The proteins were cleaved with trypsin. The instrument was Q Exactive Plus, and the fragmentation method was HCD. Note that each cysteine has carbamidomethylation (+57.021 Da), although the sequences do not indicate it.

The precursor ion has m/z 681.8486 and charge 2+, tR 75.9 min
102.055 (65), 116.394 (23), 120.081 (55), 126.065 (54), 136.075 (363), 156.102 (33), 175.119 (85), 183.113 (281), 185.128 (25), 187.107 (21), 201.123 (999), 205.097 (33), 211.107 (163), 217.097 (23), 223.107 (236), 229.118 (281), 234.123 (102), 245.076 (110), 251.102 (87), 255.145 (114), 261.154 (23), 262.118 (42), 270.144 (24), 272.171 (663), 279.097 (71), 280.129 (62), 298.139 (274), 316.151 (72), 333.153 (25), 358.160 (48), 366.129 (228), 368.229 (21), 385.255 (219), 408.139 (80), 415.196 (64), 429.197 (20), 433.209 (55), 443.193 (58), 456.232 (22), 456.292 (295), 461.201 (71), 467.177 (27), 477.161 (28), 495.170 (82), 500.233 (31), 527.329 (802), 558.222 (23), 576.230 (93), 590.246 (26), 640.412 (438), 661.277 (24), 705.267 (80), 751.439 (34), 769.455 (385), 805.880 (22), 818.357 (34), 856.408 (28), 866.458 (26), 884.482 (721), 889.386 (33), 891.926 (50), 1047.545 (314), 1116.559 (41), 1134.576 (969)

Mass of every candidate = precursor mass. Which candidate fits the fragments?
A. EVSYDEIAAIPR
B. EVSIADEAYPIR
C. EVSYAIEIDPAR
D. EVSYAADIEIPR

EVSYDEIAAIPR, choice A. Matches among the b and y ions: 12 for A, 6 for B, 6 for C and 8 for D.

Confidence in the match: high
Marked peaks:
| m/z | ion |
|---|---|
| 175.12 | y1 |
| 272.17 | y2 |
| 385.26 | y3 |
| 456.29 | y4 |
| 527.33 | y5 |
| 640.41 | y6 |
| 769.46 | y7 |
| 884.48 | y8 |
| 1047.55 | y9 |
| 1134.58 | y10 |
| 229.12 | b2 |
| 316.15 | b3 |
| 255.15 | y2-NH3 |
| 368.23 | y3-NH3 |
| 751.44 | y7-H2O |
| 1116.56 | y10-H2O |
| 211.11 | b2-H2O |
| 298.14 | b3-H2O |
| 461.20 | b4-H2O |
| 576.23 | b5-H2O |
| 705.27 | b6-H2O |
| 818.36 | b7-H2O |
| 889.39 | b8-H2O |
| 102.06 | a1 |
| 201.12 | a2 |
| 185.13 | int IA |
| 187.11 | int VS |
| 223.11 | int SY-CO |
| 245.08 | int DE |
| 251.10 | int SY |
| 279.10 | int YD |
| 358.16 | int DEI |
| 366.13 | int SYD |
| 408.14 | int YDE |
| 429.20 | int DEIA |
| 495.17 | int SYDE |
| 136.08 | immonium Y |